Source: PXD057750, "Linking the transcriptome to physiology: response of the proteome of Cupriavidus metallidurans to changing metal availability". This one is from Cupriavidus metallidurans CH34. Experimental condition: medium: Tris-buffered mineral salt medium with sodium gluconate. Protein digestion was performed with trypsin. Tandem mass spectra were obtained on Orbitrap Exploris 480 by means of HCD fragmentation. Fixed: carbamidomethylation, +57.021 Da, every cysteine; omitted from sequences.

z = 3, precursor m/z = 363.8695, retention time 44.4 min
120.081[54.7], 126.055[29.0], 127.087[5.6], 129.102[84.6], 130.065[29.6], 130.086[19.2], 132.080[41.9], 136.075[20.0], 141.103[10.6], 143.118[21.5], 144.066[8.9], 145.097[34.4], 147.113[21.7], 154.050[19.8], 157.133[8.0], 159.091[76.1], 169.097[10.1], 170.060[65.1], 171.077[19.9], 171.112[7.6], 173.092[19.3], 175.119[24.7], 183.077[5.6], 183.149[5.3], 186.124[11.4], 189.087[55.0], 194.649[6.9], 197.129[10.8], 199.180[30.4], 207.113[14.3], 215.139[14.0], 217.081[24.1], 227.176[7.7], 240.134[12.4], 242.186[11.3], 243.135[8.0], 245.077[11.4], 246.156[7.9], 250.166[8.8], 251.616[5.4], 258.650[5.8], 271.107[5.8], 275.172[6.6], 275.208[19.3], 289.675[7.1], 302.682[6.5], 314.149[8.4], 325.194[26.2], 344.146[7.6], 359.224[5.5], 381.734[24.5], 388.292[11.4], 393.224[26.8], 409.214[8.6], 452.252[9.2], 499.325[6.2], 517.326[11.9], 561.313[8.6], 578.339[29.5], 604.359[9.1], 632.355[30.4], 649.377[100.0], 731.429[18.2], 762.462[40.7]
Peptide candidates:
#1 WTAVDELKK [99%]
Chemical formula: C50H80N12O15; Intensity explained: 26%; Bond coverage: 6 of 8; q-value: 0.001; Order taken from the database: W1-A3
Ion assignments: y1-H2O = 129.102, y1-NH3 = 130.086, y1 = 147.113, imm(W) = 159.091, y3 2+ = 194.649, y4-H2O 2+ = 250.166, y2 = 275.208, y3 = 388.292, y7-NH3 2+ = 393.224, y4-H2O = 499.325, y4 = 517.326, y5 = 632.355, y6 = 731.429